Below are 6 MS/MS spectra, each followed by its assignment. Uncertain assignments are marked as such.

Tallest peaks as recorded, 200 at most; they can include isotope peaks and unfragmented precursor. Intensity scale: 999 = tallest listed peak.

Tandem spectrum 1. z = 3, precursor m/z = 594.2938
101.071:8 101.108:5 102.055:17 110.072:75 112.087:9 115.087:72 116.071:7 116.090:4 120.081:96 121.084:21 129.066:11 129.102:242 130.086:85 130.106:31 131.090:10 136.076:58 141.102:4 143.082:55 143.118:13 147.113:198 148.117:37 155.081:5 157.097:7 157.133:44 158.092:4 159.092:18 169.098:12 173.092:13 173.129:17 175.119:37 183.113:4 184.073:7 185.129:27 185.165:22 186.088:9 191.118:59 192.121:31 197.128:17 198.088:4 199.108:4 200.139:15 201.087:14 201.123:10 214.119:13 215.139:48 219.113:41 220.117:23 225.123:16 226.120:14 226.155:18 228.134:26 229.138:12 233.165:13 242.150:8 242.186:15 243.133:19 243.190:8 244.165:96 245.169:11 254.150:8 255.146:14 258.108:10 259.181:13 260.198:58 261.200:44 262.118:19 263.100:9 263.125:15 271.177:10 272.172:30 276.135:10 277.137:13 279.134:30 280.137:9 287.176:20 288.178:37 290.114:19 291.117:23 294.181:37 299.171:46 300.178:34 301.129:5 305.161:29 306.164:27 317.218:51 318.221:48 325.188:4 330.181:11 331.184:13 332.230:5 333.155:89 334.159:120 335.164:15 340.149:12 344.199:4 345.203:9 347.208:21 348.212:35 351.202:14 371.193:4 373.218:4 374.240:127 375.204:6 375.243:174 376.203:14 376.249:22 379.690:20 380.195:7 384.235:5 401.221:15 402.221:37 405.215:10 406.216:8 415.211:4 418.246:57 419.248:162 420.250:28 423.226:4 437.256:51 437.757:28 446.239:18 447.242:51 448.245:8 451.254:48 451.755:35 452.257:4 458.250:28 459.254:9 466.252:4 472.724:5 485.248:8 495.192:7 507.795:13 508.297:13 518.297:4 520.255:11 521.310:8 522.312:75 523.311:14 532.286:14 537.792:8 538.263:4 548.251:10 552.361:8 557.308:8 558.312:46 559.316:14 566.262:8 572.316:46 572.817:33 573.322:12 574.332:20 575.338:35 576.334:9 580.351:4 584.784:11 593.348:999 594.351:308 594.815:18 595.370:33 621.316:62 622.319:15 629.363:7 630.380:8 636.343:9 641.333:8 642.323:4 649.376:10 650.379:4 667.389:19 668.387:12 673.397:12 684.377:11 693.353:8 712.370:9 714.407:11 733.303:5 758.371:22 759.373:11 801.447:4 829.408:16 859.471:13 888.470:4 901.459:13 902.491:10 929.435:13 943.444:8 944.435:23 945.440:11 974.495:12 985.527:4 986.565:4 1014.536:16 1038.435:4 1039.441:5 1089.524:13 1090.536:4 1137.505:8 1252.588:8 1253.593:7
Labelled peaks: 147.113: y(1) +K, 332.230: y(3) +GK, 574.332: y(5) +NQ, 673.397: y(6) +V, 859.471: y(7) +W, 974.495: y(8) +D, 1089.524: y(9) +D, 1252.588: y(10) +Y, 185.129: b(2) +LA, 129.102: y(1)-H2O, 130.086: y(1)-NH3, 557.308: y(5)-NH3, 157.133: a(2), 101.071: Q immonium, 101.108: K immonium, 136.076: Y immonium, 159.092: W immonium, 130.106: y(1)-H2O 13C, 131.090: y(1)-NH3 13C, 148.117: y(1) 13C, 558.312: y(5)-NH3 13C, 559.316: y(5)-NH3 13C2, 575.338: y(5) 13C, 1090.536: y(9) 13C, 1253.593: y(10) 13C
Candidate: LAAGGSAYDDWVNQGKK as its M+1 isotope
Estimated confidence: probable
Close rivals: none
Monoisotopic mass: 1778.8588 Da | Species: Neurospora crassa

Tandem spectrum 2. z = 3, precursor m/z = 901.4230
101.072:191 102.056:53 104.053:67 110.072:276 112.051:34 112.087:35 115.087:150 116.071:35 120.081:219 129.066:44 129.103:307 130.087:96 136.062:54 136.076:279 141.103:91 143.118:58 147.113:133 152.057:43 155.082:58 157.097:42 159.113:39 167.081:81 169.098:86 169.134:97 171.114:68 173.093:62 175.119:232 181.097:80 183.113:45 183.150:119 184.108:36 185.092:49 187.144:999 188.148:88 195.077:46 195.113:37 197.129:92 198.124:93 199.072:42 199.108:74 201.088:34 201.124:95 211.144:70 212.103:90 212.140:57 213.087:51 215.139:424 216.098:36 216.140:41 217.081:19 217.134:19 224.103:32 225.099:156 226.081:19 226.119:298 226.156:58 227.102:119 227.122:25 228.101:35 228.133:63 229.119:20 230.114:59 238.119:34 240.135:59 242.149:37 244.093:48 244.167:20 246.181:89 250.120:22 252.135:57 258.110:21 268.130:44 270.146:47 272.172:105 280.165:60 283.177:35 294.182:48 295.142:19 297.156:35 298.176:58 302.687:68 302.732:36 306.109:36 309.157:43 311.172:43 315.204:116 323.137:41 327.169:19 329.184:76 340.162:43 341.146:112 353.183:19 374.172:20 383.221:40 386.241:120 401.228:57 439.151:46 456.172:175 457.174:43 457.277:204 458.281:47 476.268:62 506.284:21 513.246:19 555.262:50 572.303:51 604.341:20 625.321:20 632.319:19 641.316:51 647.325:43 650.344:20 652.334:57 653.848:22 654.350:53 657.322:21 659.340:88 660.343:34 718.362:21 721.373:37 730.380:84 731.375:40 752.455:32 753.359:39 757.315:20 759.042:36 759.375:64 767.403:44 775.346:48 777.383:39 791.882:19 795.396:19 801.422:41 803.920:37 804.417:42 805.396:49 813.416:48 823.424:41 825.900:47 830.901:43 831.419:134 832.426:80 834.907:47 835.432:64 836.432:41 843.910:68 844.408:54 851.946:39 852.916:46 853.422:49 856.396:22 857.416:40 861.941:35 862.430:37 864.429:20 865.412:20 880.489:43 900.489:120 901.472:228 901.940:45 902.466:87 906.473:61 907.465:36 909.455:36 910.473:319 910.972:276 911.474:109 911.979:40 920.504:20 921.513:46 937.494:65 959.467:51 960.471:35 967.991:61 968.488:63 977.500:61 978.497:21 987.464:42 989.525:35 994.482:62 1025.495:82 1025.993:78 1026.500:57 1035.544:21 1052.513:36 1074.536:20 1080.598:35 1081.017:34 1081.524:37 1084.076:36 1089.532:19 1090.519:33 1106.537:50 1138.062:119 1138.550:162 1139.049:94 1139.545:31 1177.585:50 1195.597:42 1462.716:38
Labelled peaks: 147.113: y(1) +K, 246.181: y(2) +V, 555.262: y(5) +AAS[Phospho], 757.315: y(7) +SD, 959.467: y(17)²⁺, 215.139: b(2) +TL, 329.184: b(3) +N, 641.316: b(11)²⁺, 805.396: b(14)²⁺ +VTQ, 129.103: y(1)-H2O, 130.087: y(1)-NH3, 315.204: y(3)-H3PO4, 386.241: y(4)-H3PO4, 457.277: y(5)-H3PO4, 572.303: y(6)-H3PO4, 659.340: y(7)-H3PO4, 730.380: y(8)-H3PO4, 831.419: y(9)-H3PO4, 994.482: y(10)-H3PO4, 861.941: y(16)-H3PO4²⁺, 910.473: y(17)-H3PO4²⁺, 967.991: y(18)-H3PO4²⁺, 1025.495: y(19)-H3PO4²⁺, 1089.532: y(20)-H3PO4²⁺, 1138.062: y(21)-H3PO4²⁺, 197.129: b(2)-H2O, 311.172: b(3)-H2O, 632.319: b(11)-H2O²⁺, 187.144: a(2), 155.082: internal TA-H2O, 173.093: internal TA, 183.113: internal VT-H2O, 184.108: internal NP-CO, 185.092: internal DP-CO, 198.124: internal PQ-CO, 201.124: internal VT, 212.103: internal NP, 213.087: internal DP, 216.098: internal QD-CO, 226.119: internal PQ, 228.133: internal LN, 230.114: internal TQ, 244.093: internal QD, 258.110: internal DAA, 280.165: internal PVT-H2O, 298.176: internal PVT, 340.162: internal NPQ, 341.146: internal PQD, 401.228: internal PFR, 456.172: internal PQDD, 101.072: Q immonium, 112.087: R-NH3 immonium, 120.081: F immonium, 136.076: Y immonium, 188.148: a(2) 13C, 216.140: b(2) 13C, 227.122: internal PQ 13C, 457.174: internal PQDD 13C, 458.281: y(5)-H3PO4 13C, 660.343: y(7)-H3PO4 13C, 832.426: y(9)-H3PO4 13C, 910.972: y(17)-H3PO4²⁺ 13C, 911.474: y(17)-H3PO4²⁺ 13C2, 911.979: y(17)-H3PO4²⁺ 13C3, 968.488: y(18)-H3PO4²⁺ 13C, 1025.993: y(19)-H3PO4²⁺ 13C, 1026.500: y(19)-H3PO4²⁺ 13C2
Candidate: TLNPQDDPFRPVTQYTASDAAS[Phospho]VK as its M+1 isotope
Estimated confidence: confident
Close rivals: none
Monoisotopic mass: 2700.2432 Da | Species: Neurospora crassa

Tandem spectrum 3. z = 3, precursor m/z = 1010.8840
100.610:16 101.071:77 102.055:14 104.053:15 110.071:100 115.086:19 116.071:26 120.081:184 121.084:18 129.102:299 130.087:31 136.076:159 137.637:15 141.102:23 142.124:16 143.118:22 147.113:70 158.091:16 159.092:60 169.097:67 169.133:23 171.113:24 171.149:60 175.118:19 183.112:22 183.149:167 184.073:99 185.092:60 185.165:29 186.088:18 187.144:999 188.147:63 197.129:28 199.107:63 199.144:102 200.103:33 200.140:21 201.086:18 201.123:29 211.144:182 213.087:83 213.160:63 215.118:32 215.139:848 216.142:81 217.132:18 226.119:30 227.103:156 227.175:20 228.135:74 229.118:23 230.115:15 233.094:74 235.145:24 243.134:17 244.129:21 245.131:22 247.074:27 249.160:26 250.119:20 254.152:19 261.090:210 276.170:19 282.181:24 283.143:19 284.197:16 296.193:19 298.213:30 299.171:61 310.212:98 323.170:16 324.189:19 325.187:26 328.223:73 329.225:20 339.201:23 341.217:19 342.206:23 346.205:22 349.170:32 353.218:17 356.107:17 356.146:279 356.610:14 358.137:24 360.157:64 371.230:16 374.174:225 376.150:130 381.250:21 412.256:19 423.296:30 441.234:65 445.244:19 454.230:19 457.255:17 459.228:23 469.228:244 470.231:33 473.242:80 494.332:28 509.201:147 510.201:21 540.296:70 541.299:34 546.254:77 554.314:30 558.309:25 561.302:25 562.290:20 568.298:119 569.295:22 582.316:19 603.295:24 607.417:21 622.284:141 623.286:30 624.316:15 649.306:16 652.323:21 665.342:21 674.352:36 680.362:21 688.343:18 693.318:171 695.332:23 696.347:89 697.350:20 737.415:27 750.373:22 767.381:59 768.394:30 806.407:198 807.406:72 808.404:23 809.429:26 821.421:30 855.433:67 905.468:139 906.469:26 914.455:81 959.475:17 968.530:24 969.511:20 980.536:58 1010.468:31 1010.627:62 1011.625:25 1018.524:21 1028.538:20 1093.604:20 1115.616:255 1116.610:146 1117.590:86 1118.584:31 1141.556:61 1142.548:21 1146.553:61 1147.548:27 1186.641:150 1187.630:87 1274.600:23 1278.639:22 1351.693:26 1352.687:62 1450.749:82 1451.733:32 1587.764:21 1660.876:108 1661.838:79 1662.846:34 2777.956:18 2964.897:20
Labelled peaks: 147.113: y(1) +K, 349.170: y(3) +SD, 509.201: y(4) +C[Carbamidomethyl], 622.284: y(5) +L, 693.318: y(6) +A, 806.407: y(7) +L, 905.468: y(8) +V, 1115.616: y(10) +PL, 558.309: y(10)²⁺, 1186.641: y(11) +A, 1660.876: y(15), 968.530: y(17)²⁺ +FK, 1117.590: y(20)²⁺ +VQA, 1351.693: y(24)²⁺, 215.139: b(2) +TI, 328.223: b(3) +L, 554.314: b(5) +PE, 129.102: y(1)-H2O, 130.087: y(1)-NH3, 244.129: y(2)-H2O, 197.129: b(2)-H2O, 310.212: b(3)-H2O, 665.342: b(6)-H2O, 187.144: a(2), 141.102: internal AP-CO, 143.118: internal VA-CO, 169.097: internal AP, 171.113: internal VA, 183.149: internal LP-CO, 185.092: internal PD-CO, 185.165: internal LV-CO, 199.107: internal PE-CO, 200.103: internal QA, 200.140: internal VQ-CO, 211.144: internal LP, 213.087: internal PD, 213.160: internal LV, 227.103: internal PE, 227.175: internal IL, 228.135: internal VQ, 243.134: internal EL, 276.170: internal FK, 282.181: internal APL, 284.197: internal VLA, 298.213: internal LAL, 299.171: internal VQA, 341.217: internal LVQ, 356.146: internal PEE, 376.150: internal PDY, 381.250: internal VAPL, 412.256: internal LVQA, 423.296: internal PLVL, 469.228: internal LPEE, 494.332: internal PLVLA, 546.254: internal PDYVA, 568.298: internal PEELV, 607.417: internal PLVLAL, 101.071: Q immonium, 102.055: E immonium, 120.081: F immonium, 136.076: Y immonium, 121.084: F immonium 13C, 188.147: a(2) 13C, 216.142: b(2) 13C, 329.225: b(3) 13C, 470.231: internal LPEE 13C, 510.201: y(4) 13C, 623.286: y(5) 13C, 807.406: y(7) 13C, 808.404: y(7) 13C2, 906.469: y(8) 13C, 1116.610: y(10) 13C
Candidate: TILPEELVQAFKPDYVAPLVLALC[Carbamidomethyl]SDK as its M+1 isotope
Estimated confidence: confident
Close rivals: none
Monoisotopic mass: 3028.6195 Da | Species: Neurospora crassa

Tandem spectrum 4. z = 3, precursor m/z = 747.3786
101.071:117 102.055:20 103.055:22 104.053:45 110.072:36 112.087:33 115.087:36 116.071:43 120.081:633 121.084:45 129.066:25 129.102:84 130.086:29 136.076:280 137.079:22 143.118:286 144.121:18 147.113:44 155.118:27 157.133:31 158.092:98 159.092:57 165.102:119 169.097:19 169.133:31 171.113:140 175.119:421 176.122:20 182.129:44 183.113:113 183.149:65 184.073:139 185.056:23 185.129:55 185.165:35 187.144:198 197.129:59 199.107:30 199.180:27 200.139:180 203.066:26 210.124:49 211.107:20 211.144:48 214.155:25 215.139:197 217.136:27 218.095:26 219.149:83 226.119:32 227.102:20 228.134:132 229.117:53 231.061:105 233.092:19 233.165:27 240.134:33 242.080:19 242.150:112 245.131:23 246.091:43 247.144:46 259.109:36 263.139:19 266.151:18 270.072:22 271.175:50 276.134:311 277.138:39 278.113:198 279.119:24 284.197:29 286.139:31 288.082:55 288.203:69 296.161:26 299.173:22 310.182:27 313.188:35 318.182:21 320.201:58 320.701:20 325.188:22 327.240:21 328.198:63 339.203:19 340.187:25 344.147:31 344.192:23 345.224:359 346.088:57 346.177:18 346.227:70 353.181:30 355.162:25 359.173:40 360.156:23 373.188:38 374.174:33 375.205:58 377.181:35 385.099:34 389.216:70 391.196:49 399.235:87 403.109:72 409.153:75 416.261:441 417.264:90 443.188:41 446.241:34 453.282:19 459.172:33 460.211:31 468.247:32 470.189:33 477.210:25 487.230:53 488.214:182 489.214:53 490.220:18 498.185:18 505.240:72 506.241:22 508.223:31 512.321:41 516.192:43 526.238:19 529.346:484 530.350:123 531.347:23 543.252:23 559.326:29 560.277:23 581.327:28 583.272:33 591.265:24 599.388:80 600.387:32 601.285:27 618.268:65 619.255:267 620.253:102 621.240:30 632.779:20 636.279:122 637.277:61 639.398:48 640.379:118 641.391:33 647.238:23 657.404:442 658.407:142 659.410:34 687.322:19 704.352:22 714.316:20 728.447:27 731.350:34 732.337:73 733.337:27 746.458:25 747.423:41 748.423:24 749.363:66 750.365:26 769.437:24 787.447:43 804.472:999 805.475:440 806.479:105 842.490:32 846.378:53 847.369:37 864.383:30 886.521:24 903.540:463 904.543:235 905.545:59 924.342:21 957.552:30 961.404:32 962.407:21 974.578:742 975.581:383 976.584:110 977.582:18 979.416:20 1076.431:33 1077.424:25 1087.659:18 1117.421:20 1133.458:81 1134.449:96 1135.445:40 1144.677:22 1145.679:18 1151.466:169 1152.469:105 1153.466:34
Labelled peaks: 175.119: y(1) +R, 288.203: y(2) +L, 345.224: y(3) +G, 416.261: y(4) +A, 529.346: y(5) +L, 657.404: y(6) +Q, 804.472: y(7) +F, 903.540: y(8) +V, 974.578: y(9) +A, 1087.659: y(10) +I, 1144.677: y(11) +G, 228.134: b(2) +QV, 391.196: b(3) +Y, 505.240: b(4) +N, 636.279: b(5) +M, 749.363: b(6) +L, 864.383: b(7) +D, 979.416: b(8) +D, 1151.466: b(10) +DG, 158.092: y(1)-NH3, 271.175: y(2)-NH3, 328.198: y(3)-NH3, 399.235: y(4)-NH3, 512.321: y(5)-NH3, 640.379: y(6)-NH3, 787.447: y(7)-NH3, 886.521: y(8)-NH3, 957.552: y(9)-NH3, 210.124: b(2)-H2O, 211.107: b(2)-NH3, 373.188: b(3)-H2O, 374.174: b(3)-NH3, 487.230: b(4)-H2O, 488.214: b(4)-NH3, 618.268: b(5)-H2O, 619.255: b(5)-NH3, 731.350: b(6)-H2O, 732.337: b(6)-NH3, 846.378: b(7)-H2O, 847.369: b(7)-NH3, 961.404: b(8)-H2O, 1076.431: b(9)-H2O, 1133.458: b(10)-H2O, 1134.449: b(10)-NH3, 101.071: a(1), 200.139: a(2), 129.066: internal AG, 143.118: internal GI-CO, 157.133: internal IA-CO, 171.113: internal GI, 185.129: internal IA, 203.066: internal DD-CO, 214.155: internal QL-CO, 217.136: internal ML-CO, 218.095: internal NM-CO, 219.149: internal VF-CO, 229.117: internal LD, 231.061: internal DD, 242.150: internal QL, 245.131: internal ML, 246.091: internal NM, 247.144: internal VF, 263.139: internal VY, 276.134: internal FQ, 278.113: internal YN, 284.197: internal IAV, 286.139: internal DGI, 288.082: internal DDG, 313.188: internal QLA, 318.182: internal AVF, 344.147: internal LDD, 346.088: internal DDD, 359.173: internal NML, 360.156: internal MLD, 375.205: internal VFQ, 377.181: internal VYN, 389.216: internal FQL, 403.109: internal DDDG, 409.153: internal YNM, 446.241: internal AVFQ, 459.172: internal LDDD, 508.223: internal VYNM, 104.053: M immonium, 112.087: R-NH3 immonium, 120.081: F immonium, 136.076: Y immonium, 121.084: F immonium 13C, 137.079: Y immonium 13C, 144.121: internal GI-CO 13C, 176.122: y(1) 13C, 277.138: internal FQ 13C, 279.119: internal YN 13C, 346.227: y(3) 13C, 417.264: y(4) 13C, 489.214: b(4)-NH3 13C, 490.220: b(4)-NH3 13C2, 506.241: b(4) 13C, 530.350: y(5) 13C, 620.253: b(5)-NH3 13C, 637.277: b(5) 13C, 658.407: y(6) 13C, 659.410: y(6) 13C2, 733.337: b(6)-NH3 13C, 750.365: b(6) 13C, 805.475: y(7) 13C, 806.479: y(7) 13C2, 904.543: y(8) 13C, 905.545: y(8) 13C2, 962.407: b(8)-H2O 13C, 975.581: y(9) 13C, 976.584: y(9) 13C2, 977.582: y(9) 13C3, 1135.445: b(10)-NH3 13C, 1145.679: y(11) 13C, 1152.469: b(10) 13C, 1153.466: b(10) 13C2
Candidate: QVYNMLDDDGIAVFQLAGLR as its M+2 isotope
Estimated confidence: confident
Close rivals: none
Monoisotopic mass: 2237.1151 Da | Species: Neurospora crassa

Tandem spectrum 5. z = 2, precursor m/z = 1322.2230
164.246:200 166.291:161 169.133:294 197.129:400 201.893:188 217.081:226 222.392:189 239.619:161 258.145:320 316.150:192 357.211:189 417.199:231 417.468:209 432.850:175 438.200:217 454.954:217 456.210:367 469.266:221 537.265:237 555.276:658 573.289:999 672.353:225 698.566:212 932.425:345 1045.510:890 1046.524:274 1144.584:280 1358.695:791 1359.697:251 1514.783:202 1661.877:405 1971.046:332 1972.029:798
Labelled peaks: 932.425: y(8), 1045.510: y(9) +L, 1144.584: y(10) +V, 1358.695: y(12) +LT, 1514.783: y(14) +GV, 1661.877: y(15) +F, 1971.046: y(18) +PVI, 573.289: b(6), 672.353: b(7) +V, 555.276: b(6)-H2O, 258.145: internal TGV, 316.150: internal SLD, 1359.697: y(12) 13C
Candidate: VSLDTGVPVIFGVLTVLTEEQAQAR as its M+1 isotope
Estimated confidence: probable
Close rivals: none
Monoisotopic mass: 2641.4327 Da | Species: Neurospora crassa

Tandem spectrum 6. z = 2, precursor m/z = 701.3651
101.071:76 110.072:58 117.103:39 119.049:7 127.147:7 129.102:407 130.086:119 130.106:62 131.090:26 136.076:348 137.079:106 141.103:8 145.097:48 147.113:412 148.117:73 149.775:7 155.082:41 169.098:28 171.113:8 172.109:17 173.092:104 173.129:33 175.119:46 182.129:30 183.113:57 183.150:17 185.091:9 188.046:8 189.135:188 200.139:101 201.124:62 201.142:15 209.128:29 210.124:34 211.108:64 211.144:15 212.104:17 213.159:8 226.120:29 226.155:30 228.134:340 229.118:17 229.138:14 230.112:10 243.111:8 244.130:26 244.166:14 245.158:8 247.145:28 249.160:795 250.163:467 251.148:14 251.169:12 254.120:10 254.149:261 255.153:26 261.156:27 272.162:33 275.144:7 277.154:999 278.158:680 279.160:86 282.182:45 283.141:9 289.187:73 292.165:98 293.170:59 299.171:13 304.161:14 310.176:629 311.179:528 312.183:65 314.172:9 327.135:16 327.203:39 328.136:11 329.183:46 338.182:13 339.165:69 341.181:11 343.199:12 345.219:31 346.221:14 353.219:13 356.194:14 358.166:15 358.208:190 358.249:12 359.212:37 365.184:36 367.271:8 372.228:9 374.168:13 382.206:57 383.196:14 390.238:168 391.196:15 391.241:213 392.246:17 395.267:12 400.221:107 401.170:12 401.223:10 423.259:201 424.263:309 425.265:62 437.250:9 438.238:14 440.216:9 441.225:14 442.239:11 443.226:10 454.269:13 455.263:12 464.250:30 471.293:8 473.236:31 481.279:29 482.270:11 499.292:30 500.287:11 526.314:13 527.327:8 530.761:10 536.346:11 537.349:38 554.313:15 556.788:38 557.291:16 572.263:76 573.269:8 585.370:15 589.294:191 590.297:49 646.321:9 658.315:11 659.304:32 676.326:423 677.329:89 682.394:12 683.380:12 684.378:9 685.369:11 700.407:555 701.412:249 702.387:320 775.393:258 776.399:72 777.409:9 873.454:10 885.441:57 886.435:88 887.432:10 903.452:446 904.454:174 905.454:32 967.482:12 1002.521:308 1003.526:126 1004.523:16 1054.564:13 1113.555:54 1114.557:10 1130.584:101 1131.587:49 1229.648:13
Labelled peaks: 189.135: y(1) +R[Methyl], 304.161: y(2) +D, 391.196: y(3) +S, 589.294: y(5) +PT, 676.326: y(6) +S, 775.393: y(7) +V, 903.452: y(8) +Q, 1002.521: y(9) +V, 1130.584: y(10) +Q, 1229.648: y(11) +V, 173.092: b(2) +AT, 272.162: b(3) +V, 400.221: b(4) +Q, 499.292: b(5) +V, 172.109: y(1)-NH3, 374.168: y(3)-NH3, 572.263: y(5)-NH3, 658.315: y(6)-H2O, 659.304: y(6)-NH3, 885.441: y(8)-H2O, 886.435: y(8)-NH3, 443.226: y(8)-H2O²⁺, 1113.555: y(10)-NH3, 556.788: y(10)-H2O²⁺, 155.082: b(2)-H2O, 254.149: b(3)-H2O, 382.206: b(4)-H2O, 383.196: b(4)-NH3, 481.279: b(5)-H2O, 145.097: a(2), 244.166: a(3), 471.293: a(5), 327.203: internal VQV, 329.183: internal TVQ, 356.194: internal QVQ, 401.170: internal PTSD, 455.263: internal VQVQ, 101.071: Q immonium, 255.153: b(3)-H2O 13C, 401.223: b(4) 13C, 557.291: y(10)-H2O²⁺ 13C, 573.269: y(5)-NH3 13C, 590.297: y(5) 13C, 677.329: y(6) 13C, 776.399: y(7) 13C, 777.409: y(7) 13C2, 887.432: y(8)-NH3 13C, 904.454: y(8) 13C, 905.454: y(8) 13C2, 1003.526: y(9) 13C, 1004.523: y(9) 13C2, 1114.557: y(10)-NH3 13C, 1131.587: y(10) 13C
Candidate: ATVQVQVSPTSDR[Methyl]
Estimated confidence: likely
Close rivals: ATVQVQVSPTSD[Methyl]R (unlikely)
Species: Neurospora crassa

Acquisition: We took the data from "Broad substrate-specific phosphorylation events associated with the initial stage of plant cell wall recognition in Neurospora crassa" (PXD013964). Taxonomy: Neurospora crassa. For digestion, trypsin was used. The instrument used was Q Exactive.